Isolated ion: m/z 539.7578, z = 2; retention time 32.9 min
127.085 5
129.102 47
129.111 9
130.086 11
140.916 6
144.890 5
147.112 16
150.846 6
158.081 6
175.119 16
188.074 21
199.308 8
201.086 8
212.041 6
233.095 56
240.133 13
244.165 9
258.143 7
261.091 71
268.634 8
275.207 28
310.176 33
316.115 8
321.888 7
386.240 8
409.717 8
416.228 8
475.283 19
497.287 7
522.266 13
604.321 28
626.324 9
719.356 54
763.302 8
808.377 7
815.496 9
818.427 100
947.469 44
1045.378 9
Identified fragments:
ion	m/z
y1+ +K	147.11
y2+ +K	275.21
y4+ +AE	475.28
y5+ +E	604.32
y6+ +D	719.36
y7+ +V	818.43
y7++	409.72
y8+ +E	947.47
b2+ +ME	261.09
y1-H2O+	129.10
y1-NH3+	130.09
y3-H2O+	386.24
a2+	233.10
int EA	201.09
int EK-H2O	240.13
int EK	258.14
int DEA	316.12
Best hit: MEVDEAEKK
Reliability: 0.99
Alternative assignments: none
Modified residues: none | Formula: C44H75N11O18S | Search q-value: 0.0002 | Protein: 26S proteasome non-ATPase regulatory subunit 1 (PSMD1, Q99460) | Neutral mass: 1077.501 Da | Residues the ladder does not order: A6-E7

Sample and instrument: The analysed material came from Homo sapiens. Sample details: strain: HEK293T; material: cells; genotype: 3x-FLAG empty vector; treatment: anti-FLAG pull-down; extract: anti-FLAG immunoprecipitation. Proteins were proteolysed with trypsin. Spectra were acquired by HCD fragmentation; the instrument was Orbitrap Fusion.